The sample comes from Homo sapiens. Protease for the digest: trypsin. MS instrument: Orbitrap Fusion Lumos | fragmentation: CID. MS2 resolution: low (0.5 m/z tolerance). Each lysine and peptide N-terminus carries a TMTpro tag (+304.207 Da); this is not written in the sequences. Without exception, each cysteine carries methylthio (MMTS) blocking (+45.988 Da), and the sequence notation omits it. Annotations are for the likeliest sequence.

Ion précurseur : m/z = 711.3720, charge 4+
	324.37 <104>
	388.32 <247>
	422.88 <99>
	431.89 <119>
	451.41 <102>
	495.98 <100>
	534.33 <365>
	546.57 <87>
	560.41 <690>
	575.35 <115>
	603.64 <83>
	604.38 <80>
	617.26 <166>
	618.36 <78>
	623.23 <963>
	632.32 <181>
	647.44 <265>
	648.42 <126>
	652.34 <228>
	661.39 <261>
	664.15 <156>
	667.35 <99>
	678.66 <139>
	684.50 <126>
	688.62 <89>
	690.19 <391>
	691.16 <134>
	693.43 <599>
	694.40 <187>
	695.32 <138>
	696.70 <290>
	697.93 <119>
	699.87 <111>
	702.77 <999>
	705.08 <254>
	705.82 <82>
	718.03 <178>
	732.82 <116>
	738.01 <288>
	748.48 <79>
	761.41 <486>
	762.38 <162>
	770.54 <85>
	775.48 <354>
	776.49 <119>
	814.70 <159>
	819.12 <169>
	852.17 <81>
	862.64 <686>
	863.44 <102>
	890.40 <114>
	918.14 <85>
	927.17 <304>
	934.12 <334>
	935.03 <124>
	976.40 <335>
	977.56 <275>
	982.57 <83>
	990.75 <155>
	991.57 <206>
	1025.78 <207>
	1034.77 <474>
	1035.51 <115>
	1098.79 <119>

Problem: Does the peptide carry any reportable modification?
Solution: No.

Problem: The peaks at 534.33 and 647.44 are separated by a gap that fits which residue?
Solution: The difference is 113.11, which corresponds to leucine or isoleucine (L/I), residue mass 113.08.

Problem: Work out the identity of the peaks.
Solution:
mz,ion
632.32,y5
976.40,y8 +SQE
705.08,y9++ +K
819.12,y11++ +DL
862.64,y12++ +S
927.17,y13++ +E
1034.77,y15++ +SQ
690.19,y15+++
1098.79,y16++ +Q
534.33,b2 +TQ
647.44,b3 +I
775.48,b4 +Q
718.03,b10++
934.12,b11++ +K
661.39,b9++ or y14+++
761.41,y6 or y10++
648.42,b3 M+1
776.49,b4 M+1

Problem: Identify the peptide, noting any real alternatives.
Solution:
1. TQIQSQESDLKSQEDDLNR | confident

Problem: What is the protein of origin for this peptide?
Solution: Epidermal growth factor receptor substrate 15-like 1 (EPS15L1, Q9UBC2), residues 482 to 500.

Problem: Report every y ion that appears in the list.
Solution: y5, y8, y9, y11, y12, y13, y15 and y16.

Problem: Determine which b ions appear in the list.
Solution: b2, b3, b4, b10 and b11.

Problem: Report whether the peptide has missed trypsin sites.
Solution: Count: 1. Location: after K11.